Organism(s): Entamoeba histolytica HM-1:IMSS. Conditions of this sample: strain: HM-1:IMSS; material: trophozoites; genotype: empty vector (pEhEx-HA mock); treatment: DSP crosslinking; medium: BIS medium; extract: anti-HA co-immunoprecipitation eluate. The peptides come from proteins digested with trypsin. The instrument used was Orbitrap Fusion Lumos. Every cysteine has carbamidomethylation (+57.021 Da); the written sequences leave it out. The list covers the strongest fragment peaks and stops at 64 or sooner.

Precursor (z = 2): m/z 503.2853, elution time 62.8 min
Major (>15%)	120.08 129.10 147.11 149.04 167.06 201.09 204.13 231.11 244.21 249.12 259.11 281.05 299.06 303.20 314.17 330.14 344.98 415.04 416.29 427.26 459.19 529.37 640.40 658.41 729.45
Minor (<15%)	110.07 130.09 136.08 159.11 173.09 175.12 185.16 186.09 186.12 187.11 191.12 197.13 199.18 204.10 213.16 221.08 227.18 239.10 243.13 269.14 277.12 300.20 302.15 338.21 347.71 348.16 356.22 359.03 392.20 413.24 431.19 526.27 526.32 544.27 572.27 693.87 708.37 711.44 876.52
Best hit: EFAEILVGK 99%
Mass error: +1.8 ppm; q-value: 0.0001; From protein: Actinin-like protein, putative (EHI_155290, C4LW82); Residues: 47-55; Order taken from the database: none
Fragment ions: 147.11 [y1] | 204.13 [y2] | 303.20 [y3] | 416.29 [y4] | 529.37 [y5] | 658.41 [y6] | 729.45 [y7] | 876.52 [y8] | 277.12 [b2] | 348.16 [b3] | 129.10 [y1-H2O] | 130.09 [y1-NH3] | 186.12 [y2-H2O] | 187.11 [y2-NH3] | 640.40 [y6-H2O] | 711.44 [y7-H2O] | 356.22 [y7-H2O^2] | 259.11 [b2-H2O] | 330.14 [b3-H2O] | 459.19 [b4-H2O] | 572.27 [b5-H2O] | 249.12 [a2] | 173.09 [internal-AE-CO] | 185.16 [internal-LV-CO] | 199.18 [internal-IL-CO] | 201.09 [internal-AE] | 213.16 [internal-LV] | 227.18 [internal-IL] | 243.13 [internal-EI] | 314.17 [internal-AEI] | 427.26 [internal-AEIL] | 120.08 [imm. F]